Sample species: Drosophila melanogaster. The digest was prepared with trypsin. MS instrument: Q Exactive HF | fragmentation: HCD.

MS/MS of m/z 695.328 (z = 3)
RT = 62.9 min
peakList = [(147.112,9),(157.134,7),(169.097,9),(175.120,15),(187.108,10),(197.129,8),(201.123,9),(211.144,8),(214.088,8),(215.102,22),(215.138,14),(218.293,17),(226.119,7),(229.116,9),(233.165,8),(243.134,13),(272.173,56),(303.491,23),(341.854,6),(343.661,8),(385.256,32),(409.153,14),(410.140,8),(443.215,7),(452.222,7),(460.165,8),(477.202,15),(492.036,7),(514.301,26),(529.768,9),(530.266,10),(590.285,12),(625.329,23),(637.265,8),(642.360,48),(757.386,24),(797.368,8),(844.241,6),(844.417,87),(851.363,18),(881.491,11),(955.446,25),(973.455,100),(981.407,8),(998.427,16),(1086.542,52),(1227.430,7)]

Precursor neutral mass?
Computed: 2082.962 Da. Method: (m/z − 1.00728) × 3.

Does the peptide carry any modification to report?
Modified: yes (oxidation on M6).

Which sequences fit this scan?
VDLDFM[+15.9949]NFLESDQELPR
Conf.: 99%

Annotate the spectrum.
973.455: y8 | 844.417: y7 | 272.173: y2 | 1086.542: y9 | 642.360: y5 | 385.256: y3 | 514.301: y4 | 955.446: y8-18 | 757.386: y6 | 625.329: y5-17 | 215.102: b2 | 851.363: b7 | 998.427: b8 | 175.120: y1 | 409.153: FM[+15.9949]N internal | 215.138: LE-28 internal | 243.134: LE internal | 590.285: b5 | 187.108: a2 | 201.123: DL-28 internal | 229.116: DL internal | 981.407: b8-17 | 410.140: DFM[+15.9949] internal | 460.165: ESDQ internal | 211.144: LP internal | 443.215: b4

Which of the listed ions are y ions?
y1, y2, y3, y4, y5, y6, y7, y8 and y9.

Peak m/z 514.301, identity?
The ion observed at m/z 514.301 is y4. It represents the last 4 residues (ELPR), charge 1+.